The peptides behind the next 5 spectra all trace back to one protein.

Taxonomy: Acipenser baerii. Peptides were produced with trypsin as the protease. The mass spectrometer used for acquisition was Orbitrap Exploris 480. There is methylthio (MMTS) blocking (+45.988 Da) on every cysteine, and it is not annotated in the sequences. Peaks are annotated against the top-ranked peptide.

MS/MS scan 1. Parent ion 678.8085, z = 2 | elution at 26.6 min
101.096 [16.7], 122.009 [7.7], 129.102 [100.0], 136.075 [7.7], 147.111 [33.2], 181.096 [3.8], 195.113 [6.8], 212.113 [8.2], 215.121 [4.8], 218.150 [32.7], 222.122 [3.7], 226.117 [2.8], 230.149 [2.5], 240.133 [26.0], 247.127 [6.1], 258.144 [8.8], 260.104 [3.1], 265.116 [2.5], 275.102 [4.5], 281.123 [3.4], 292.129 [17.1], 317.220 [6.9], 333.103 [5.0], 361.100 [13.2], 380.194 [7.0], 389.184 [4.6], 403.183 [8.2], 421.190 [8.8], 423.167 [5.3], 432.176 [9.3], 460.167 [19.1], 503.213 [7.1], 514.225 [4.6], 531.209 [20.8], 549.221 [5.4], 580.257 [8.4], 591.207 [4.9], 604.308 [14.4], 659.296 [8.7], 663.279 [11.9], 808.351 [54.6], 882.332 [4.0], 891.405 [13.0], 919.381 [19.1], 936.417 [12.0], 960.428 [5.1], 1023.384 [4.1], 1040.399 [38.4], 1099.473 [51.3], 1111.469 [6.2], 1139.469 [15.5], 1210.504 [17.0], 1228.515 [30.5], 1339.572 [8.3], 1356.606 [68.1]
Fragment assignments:
ion	m/z
y1	147.111
y2	218.150
y3	317.220
y6	580.257
y8	808.351
y9	936.417
y10	1099.473
y11	1228.515
b2	258.144
b6(2+)	389.184
b8	891.405
b9	1040.399
b10	1139.469
b11	1210.504
y1-H2O	129.102
y9-NH3	919.381
b2-H2O	240.133
b5-NH3	663.279
a2	230.149
a10	1111.469
precursor	1356.606
QM internal	260.104
YQ internal	292.129
PGGC internal	361.100
YQM internal	423.167
PGGCV internal	460.167
imm(Y)	136.075
Ranked matches: {"KEYQMPGGCVAK": "99%"}

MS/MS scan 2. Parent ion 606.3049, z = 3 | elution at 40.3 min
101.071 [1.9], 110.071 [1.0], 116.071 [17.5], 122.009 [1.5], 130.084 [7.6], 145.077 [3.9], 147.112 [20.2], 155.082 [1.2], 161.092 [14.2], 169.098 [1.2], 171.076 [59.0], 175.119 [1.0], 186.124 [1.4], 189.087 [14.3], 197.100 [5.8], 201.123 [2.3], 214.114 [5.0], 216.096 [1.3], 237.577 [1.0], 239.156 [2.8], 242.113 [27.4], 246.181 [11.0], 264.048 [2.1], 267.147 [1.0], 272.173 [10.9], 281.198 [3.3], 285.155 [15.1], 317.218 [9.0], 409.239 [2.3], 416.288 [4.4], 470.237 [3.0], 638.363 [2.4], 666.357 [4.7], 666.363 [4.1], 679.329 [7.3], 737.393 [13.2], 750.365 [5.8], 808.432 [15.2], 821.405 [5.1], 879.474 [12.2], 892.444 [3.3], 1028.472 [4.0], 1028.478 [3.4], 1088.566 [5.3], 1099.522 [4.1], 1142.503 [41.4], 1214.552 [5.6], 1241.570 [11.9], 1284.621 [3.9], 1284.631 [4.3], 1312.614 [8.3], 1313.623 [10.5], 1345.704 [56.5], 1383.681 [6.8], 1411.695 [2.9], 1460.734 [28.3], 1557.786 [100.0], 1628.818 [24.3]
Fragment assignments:
ion	m/z
y1	147.112
y2	246.181
y3	317.218
y4	416.288
y6	679.329
y7	750.365
y8	821.405
y9	892.444
y11	1088.566
y13	1345.704
y14	1460.734
y15	1557.786
y16	1628.818
b2	189.087
y1-NH3	130.084
b2-H2O	171.076
b3-H2O	242.113
a2	161.092
AP internal	169.098
CN internal	264.048
NVA internal	285.155
PDTR internal	470.237
PDTRPV internal	666.357
Ranked matches: {"STAPDTRPVAAACNVAVK": "99%"}

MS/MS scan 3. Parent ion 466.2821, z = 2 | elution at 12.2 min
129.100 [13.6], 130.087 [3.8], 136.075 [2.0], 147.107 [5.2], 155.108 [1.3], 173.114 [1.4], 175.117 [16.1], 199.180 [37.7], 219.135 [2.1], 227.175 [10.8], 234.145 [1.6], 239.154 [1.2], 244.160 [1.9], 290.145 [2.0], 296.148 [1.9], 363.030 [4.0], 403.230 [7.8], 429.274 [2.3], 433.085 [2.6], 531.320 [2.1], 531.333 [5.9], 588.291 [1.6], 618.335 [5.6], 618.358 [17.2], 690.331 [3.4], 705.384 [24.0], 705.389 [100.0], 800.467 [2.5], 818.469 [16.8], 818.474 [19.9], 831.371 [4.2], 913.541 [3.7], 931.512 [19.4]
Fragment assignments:
ion	m/z
y1	175.117
y2	290.145
y3	403.230
y4	531.320
y5	618.358
y6	705.389
y7	818.474
b2	227.175
y7-H2O	800.467
a2	199.180
Ranked matches: {"LLSSKLDR": "99%"}

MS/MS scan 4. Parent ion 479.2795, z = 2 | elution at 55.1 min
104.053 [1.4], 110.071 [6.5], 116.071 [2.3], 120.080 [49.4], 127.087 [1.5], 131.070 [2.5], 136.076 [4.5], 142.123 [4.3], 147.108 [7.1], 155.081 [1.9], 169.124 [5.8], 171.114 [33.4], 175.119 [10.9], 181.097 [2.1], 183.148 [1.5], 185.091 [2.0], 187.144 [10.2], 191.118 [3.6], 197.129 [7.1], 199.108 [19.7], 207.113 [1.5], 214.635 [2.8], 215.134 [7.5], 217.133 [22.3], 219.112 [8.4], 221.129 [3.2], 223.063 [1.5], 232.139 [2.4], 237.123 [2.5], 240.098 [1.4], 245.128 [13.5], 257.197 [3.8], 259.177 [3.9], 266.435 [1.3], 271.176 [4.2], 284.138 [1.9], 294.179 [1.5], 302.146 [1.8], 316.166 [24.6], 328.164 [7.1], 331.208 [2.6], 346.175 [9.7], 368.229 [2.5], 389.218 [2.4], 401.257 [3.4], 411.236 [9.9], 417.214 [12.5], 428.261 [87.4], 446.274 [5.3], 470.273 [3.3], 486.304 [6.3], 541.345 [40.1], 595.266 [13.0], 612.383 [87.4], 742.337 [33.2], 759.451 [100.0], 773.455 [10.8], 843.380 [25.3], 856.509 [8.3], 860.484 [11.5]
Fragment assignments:
ion	m/z
y1	175.119
y2	232.139
y3	331.208
y4	428.261
y4(2+)	214.635
y5	541.345
y5(2+)	271.176
y6	612.383
y7	759.451
y8	856.509
b2	199.108
b3	346.175
b4	417.214
y4-NH3	411.236
b2-H2O	181.097
b3-H2O	328.164
a2	171.114
a4	389.218
precursor-H2O(2+)	470.273
FA-CO internal	191.118
PV internal	197.129
PF-CO internal	217.133
FA internal	219.112
PF internal	245.128
PFA internal	316.166
imm(F)	120.080
Ranked matches: {"TPFALPVGR": "99%"}

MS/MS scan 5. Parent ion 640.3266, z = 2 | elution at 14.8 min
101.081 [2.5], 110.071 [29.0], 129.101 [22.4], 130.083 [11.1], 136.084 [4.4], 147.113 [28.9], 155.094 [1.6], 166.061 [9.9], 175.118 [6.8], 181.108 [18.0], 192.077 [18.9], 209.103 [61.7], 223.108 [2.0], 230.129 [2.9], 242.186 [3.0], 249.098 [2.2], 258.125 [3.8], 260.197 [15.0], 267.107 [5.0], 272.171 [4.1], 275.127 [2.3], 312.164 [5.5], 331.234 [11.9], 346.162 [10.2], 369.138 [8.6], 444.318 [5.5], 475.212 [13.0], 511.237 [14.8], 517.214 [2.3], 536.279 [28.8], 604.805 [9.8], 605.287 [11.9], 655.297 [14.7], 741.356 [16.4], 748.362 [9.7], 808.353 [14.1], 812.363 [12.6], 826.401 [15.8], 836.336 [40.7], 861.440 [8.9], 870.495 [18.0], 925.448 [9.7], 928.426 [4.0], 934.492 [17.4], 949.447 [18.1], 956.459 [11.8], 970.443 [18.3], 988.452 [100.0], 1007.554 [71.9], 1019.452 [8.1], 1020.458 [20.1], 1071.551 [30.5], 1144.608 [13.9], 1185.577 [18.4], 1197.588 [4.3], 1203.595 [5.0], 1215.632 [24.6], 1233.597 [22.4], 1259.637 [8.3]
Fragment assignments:
ion	m/z
y1	147.113
y2	260.197
y3	331.234
y4	444.318
y8	934.492
y9	1071.551
y9(2+)	536.279
y10(2+)	604.805
b2	209.103
b3	346.162
b6(2+)	369.138
b7	836.336
b9	1020.458
y1-H2O	129.101
y2-H2O	242.186
y8-CH4SO	870.495
y9-CH4SO	1007.554
y10-CH4SO	1144.608
b9-CH4SO	956.459
a2	181.108
imm(H)	110.071
Ranked matches: {"AHHEDM[Oxidation]VLALK": "99%"}

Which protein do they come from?
Vitellogenin-like (AOXY_G13922, A0AAD8G1Q3, Acipenser oxyrinchus).